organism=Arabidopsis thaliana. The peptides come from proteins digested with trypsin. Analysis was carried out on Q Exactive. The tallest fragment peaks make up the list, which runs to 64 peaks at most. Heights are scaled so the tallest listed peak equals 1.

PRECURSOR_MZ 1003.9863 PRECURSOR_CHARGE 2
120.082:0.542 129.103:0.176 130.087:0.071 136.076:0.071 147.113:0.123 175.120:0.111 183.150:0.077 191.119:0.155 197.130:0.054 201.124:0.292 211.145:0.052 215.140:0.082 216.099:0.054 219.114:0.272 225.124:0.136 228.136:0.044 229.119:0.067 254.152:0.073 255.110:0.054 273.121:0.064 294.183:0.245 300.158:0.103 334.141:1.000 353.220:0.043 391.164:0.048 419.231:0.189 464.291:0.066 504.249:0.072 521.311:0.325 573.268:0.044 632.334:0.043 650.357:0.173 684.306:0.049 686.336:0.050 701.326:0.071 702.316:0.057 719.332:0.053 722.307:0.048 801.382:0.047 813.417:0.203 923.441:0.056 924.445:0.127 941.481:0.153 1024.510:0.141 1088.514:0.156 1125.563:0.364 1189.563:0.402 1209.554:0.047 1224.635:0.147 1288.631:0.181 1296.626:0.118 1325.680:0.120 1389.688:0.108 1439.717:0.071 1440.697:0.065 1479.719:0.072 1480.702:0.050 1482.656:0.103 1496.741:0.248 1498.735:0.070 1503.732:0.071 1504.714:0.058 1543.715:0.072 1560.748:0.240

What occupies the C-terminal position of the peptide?
Lysine, written K.

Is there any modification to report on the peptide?
Yes. Mods: oxidation on M10.

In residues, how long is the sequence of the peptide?
It has 18 residues.

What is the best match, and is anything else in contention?
FADIGNTVTM[Oxidation]QYEGGIFK (99%)

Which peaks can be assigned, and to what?
147.11: y(1) | 294.18: y(2) | 464.29: y(4) | 521.31: y(5) | 650.36: y(6) | 813.42: y(7) | 941.48: y(8) | 1088.51: y(9) | 1189.56: y(10) | 1288.63: y(11) | 1389.69: y(12) | 1503.73: y(13) | 1560.75: y(14) | 219.11: b(2) | 334.14: b(3) | 504.25: b(5) | 719.33: b(7) | 129.10: y(1)-H2O | 130.09: y(1)-NH3 | 632.33: y(6)-H2O | 924.45: y(8)-NH3 | 1024.51: y(9)-CH4SO | 1125.56: y(10)-CH4SO | 1224.64: y(11)-CH4SO | 1325.68: y(12)-CH4SO | 686.34: y(12)-H2O(2+) | 1439.72: y(13)-CH4SO | 1496.74: y(14)-CH4SO | 1543.72: y(14)-NH3 | 701.33: b(7)-H2O | 702.32: b(7)-NH3 | 801.38: b(8)-NH3 | 191.12: a(2) | 201.12: int(TV) | 216.10: int(NT) | 228.14: int(GGI) | 229.12: int(DI) | 255.11: int(GNT-H2O) | 273.12: int(GNT) | 300.16: int(ADI) | 120.08: imm F | 136.08: imm Y

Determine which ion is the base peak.
m/z 334.141, ion b(3), the first 3 residues (FAD), charge 1+.

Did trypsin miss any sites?
There are none.

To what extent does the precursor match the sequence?
Calc. m/z 1003.9800, error +6.2 ppm.

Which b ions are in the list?
b2, b3, b5 and b7.